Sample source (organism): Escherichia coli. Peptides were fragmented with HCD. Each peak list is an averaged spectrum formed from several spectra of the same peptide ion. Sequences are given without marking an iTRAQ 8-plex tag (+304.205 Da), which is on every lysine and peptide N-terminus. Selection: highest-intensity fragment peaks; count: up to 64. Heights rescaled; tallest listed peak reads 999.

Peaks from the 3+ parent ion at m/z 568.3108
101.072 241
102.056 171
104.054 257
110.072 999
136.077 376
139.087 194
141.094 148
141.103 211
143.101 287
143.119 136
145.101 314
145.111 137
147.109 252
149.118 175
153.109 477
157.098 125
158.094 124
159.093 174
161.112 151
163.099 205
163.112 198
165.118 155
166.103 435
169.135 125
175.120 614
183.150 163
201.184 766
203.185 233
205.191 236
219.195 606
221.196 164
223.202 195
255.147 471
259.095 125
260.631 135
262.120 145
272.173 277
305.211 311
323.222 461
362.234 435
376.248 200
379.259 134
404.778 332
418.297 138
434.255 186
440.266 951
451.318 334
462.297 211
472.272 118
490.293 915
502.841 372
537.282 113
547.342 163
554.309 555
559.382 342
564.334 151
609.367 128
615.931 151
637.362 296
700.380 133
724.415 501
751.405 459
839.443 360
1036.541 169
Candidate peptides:
* GQFNLDGINPAPR [99%]
PTMs: only the fixed ones; Elemental formula: C68[13C]7H119N22[15N]O22; Theoretical neutral mass: 1701.9105 Da; Explained intensity: 38%; Bonds covered: 11 of 12; Protein match: Chaperone protein DnaK (dnaK, P0A6Y8)
What each peak is:
101.072 241 Imm-Q
102.056 171 n/a
104.054 257 n/a
110.072 999 n/a
136.077 376 n/a
139.087 194 n/a
141.094 148 n/a
141.103 211 n/a
143.101 287 n/a
143.119 136 n/a
145.101 314 n/a
145.111 137 n/a
147.109 252 n/a
149.118 175 n/a
153.109 477 n/a
157.098 125 n/a
158.094 124 y1-NH3
159.093 174 n/a
161.112 151 n/a
163.099 205 n/a
163.112 198 n/a
165.118 155 n/a
166.103 435 n/a
169.135 125 n/a
175.120 614 y1
183.150 163 n/a
201.184 766 n/a
203.185 233 n/a
205.191 236 n/a
219.195 606 n/a
221.196 164 n/a
223.202 195 n/a
255.147 471 y2-NH3
259.095 125 n/a
260.631 135 n/a
262.120 145 n/a
272.173 277 y2
305.211 311 tag ion
323.222 461 n/a
362.234 435 b1
376.248 200 n/a
379.259 134 n/a
404.778 332 n/a
418.297 138 n/a
434.255 186 n/a
440.266 951 y4
451.318 334 n/a
462.297 211 a2
472.272 118 n/a
490.293 915 b2
502.841 372 n/a
537.282 113 y5-NH3
547.342 163 n/a
554.309 555 y5
559.382 342 n/a
564.334 151 n/a
609.367 128 a3
615.931 151 n/a
637.362 296 b3
700.380 133 n/a
724.415 501 y7
751.405 459 b4
839.443 360 y8
1036.541 169 b7